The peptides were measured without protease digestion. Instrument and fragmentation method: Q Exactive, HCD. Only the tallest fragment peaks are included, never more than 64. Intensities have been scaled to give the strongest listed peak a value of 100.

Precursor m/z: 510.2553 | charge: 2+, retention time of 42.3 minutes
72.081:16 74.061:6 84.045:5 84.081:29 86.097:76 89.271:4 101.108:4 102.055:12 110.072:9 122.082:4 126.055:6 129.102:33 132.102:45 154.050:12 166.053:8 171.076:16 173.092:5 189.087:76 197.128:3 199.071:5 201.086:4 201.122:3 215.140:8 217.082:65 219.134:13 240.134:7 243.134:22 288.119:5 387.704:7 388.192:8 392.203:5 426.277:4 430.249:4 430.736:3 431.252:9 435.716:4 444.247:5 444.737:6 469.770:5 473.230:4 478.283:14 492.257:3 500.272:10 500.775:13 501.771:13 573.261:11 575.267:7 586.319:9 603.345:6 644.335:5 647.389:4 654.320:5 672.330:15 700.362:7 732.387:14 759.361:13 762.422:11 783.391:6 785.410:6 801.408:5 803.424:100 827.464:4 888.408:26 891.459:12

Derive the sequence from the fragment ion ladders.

The neutral mass calculated from the precursor m/z 510.2553 and charge 2+ is 1018.496 Da.

Take water plus a proton (19.018) as the start and read the y series from the C-terminus:
y1 132.102: +113.084 = L/I
y? 603.345: +471.243 = a stretch of undetermined residues
y? 732.387: +129.042 = E
y? 803.424: +71.037 = A
Gap from the last y ion to MH+: 216.08 = a gap, perhaps C + L/I, or D + T, or E + S

b ladder, read from the N-terminal end, beginning with a proton (1.007):
b2 217.082: +216.075 = a gap, perhaps C + L/I, or D + T, or E + S
b3 288.119: +71.037 = A
b5 573.261: +285.142 = a gap, perhaps E + R, or V + W
b6 672.330: +99.069 = V
b7 759.361: +87.031 = S
b8 888.408: +129.047 = E
Gap from the last b ion to MH+ - H2O: 113.08 = L/I

b 573.261 plus y 603.345 differs from the neutral mass plus two protons by 156.10 = R

So far the sequence reads {216.075}AERVSEL, with masses in place of the unread parts. Read L as L or I.

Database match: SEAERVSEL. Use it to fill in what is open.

216.075 = SE (calculated 216.075)
The peptide's calculated mass is 1018.493 Da.

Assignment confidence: 99%
Peak identities: 132.102 y1, 603.345 y5, 732.387 y6, 803.424 y7, 217.082 b2, 288.119 b3, 573.261 b5, 672.330 b6, 759.361 b7, 888.408 b8, 243.134 y2-H2O, 586.319 y5-NH3, 785.410 y7-H2O, 199.071 b2-H2O, 654.320 b6-H2O, 189.087 a2, 644.335 a6, 173.092 internal EA-CO, 201.086 internal EA, 72.081 V immonium, 84.045 E-H2O immonium, 86.097 L/I immonium, 102.055 E immonium